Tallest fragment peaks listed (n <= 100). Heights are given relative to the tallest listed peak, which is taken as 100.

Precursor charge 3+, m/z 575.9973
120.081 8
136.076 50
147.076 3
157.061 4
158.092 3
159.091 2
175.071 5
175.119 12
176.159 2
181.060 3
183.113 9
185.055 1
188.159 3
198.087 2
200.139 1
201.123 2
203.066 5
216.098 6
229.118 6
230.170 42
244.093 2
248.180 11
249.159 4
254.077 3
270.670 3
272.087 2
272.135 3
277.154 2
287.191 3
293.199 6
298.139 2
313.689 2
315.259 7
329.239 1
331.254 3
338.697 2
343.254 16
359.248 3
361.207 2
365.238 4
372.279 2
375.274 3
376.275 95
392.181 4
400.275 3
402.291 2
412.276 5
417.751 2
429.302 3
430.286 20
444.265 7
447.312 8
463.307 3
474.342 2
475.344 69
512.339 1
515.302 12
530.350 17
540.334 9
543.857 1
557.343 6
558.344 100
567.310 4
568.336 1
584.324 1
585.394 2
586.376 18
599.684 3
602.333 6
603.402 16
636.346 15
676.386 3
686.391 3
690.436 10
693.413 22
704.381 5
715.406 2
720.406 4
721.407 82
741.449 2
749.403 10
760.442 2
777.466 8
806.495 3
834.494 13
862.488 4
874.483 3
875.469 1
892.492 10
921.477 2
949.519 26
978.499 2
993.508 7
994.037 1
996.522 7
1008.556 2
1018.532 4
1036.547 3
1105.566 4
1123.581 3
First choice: [TMT6plex]-LSQYLDSSQVK[TMT6plex]
Estimated confidence: 0.99
Close rivals: -
Molecular formula: C71[13C]8H130N16[15N]2O24
Calculated mass: 1724.9714 Da
Precursor error: -0.8 ppm
Share of listed intensity explained: 76%
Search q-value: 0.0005
Species: Homo sapiens
Labelled peaks:
| m/z | ion |
|---|---|
| 558.344 | b3 |
| 376.275 | y1 |
| 721.407 | b4 |
| 475.344 | y2 |
| 136.076 | immonium Y |
| 230.170 | tag ion |
| 949.519 | b6 |
| 693.413 | a4 |
| 430.286 | b2 |
| 586.376 | y3-17 |
| 530.350 | a3 |
| 343.254 | b1 |
| 603.402 | y3 |
| 834.494 | b5 |
| 690.436 | y4 |
| 892.492 | y6 |
| 540.334 | b3-18 |
| 777.466 | y5 |
| 315.259 | a1 |
| 229.118 | internal LD |
| 216.098 | internal SQ |
| 175.071 | internal SS |
| 704.381 | b4-17 |
| 203.066 | internal DS |
| 412.276 | b2-18 |
| 157.061 | internal SS-18 |
| 1018.532 | b7-18 |
| 1105.566 | b8-18 |
| 392.181 | internal YLD |
| 249.159 | internal YL-28 |
| 874.483 | y6-18 |
| 1123.581 | b8 |
| 806.495 | a5 |
| 1036.547 | b7 |
| 147.076 | internal SS-28 |
| 359.248 | y1-17 |
| 277.154 | internal YL |
| 1008.556 | a7 |
| 760.442 | y5-17 |
| 585.394 | y3-18 |
| 198.087 | internal SQ-18 |
| 201.123 | internal LD-28 |
| 402.291 | a2 |
| 875.469 | y6-17 |
| 185.055 | internal DS-18 |

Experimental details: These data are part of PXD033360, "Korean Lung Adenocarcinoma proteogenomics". Organism: Homo sapiens. The protein sample was treated with trypsin for digestion. Instrument used: Q Exactive. Fragmentation used: HCD.